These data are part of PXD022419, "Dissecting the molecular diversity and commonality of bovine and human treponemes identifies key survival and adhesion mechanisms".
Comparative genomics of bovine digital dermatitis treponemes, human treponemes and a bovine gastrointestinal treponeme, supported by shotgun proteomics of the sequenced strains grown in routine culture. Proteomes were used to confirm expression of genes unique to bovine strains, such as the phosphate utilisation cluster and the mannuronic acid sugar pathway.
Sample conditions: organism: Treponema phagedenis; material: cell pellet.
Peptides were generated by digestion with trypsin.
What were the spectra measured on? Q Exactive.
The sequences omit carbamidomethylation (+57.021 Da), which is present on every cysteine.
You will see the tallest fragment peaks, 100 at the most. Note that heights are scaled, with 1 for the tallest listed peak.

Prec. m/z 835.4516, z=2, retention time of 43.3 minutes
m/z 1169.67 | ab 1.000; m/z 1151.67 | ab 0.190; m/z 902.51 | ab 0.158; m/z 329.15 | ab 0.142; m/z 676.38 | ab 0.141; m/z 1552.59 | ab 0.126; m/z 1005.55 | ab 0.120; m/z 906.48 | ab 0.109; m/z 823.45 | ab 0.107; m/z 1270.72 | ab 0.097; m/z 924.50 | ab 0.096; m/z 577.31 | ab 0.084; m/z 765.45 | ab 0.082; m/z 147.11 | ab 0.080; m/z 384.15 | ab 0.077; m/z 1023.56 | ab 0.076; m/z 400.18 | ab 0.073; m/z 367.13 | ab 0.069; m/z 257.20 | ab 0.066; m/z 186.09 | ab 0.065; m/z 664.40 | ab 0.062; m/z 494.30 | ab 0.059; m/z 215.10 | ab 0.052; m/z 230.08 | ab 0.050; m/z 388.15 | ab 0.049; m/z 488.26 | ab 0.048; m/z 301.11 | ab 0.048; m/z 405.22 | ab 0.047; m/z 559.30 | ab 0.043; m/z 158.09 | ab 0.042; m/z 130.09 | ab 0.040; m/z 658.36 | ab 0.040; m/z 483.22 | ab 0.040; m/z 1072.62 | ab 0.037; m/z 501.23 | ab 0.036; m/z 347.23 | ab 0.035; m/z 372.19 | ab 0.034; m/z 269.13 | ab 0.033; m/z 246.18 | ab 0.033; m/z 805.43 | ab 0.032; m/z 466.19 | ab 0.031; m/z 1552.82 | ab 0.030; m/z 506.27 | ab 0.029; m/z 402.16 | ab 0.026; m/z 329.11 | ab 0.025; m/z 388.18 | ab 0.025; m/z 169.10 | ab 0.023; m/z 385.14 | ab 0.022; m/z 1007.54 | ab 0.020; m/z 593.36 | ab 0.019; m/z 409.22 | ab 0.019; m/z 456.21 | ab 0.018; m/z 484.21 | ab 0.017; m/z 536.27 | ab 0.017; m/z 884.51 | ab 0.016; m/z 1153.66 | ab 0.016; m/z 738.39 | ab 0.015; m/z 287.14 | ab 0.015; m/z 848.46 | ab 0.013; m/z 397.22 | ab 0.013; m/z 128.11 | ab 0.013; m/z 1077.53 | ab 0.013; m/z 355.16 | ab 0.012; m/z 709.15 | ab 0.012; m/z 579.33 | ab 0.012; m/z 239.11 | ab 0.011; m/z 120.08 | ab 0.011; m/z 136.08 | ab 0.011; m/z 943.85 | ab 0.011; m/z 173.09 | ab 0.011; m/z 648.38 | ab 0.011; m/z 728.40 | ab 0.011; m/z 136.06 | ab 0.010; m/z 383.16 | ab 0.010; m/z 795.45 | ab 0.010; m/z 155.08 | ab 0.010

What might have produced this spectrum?
VDNATPGIHTAVFTVK (99%)

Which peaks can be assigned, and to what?
m/z 1169.67: y11
m/z 1151.67: y11-H2O
m/z 902.51: y8
m/z 329.15: b3
m/z 1270.72: y12
m/z 577.31: int. PGIHTA
m/z 765.45: y7
m/z 147.11: y1
m/z 400.18: b4
m/z 186.09: int. NA
m/z 664.40: y6
m/z 494.30: y4
m/z 215.10: b2
m/z 230.08: int. DN
m/z 301.11: int. DNA
m/z 405.22: int. PGIH
m/z 158.09: int. NA-CO
m/z 130.09: y1-NH3
m/z 483.22: b5-H2O
m/z 1072.62: y10
m/z 501.23: b5
m/z 347.23: y3
m/z 372.19: a4
m/z 269.13: int. NAT-H2O
m/z 246.18: y2
m/z 1552.82: y15-H2O
m/z 506.27: int. PGIHT
m/z 402.16: int. DNAT
m/z 409.22: int. GIHT
m/z 484.21: b5-NH3
m/z 884.51: y8-H2O
m/z 287.14: int. NAT
m/z 1077.53: b11
m/z 239.11: int. HT
m/z 120.08: imm(F)
m/z 173.09: int. AT
m/z 728.40: y14++
m/z 383.16: b4-NH3
m/z 155.08: int. PG

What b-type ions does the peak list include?
b2, b3, b4, b5 and b11.

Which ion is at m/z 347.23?
m/z 347.23 is labelled y3, which refers to the last 3 residues (TVK), charge 1+.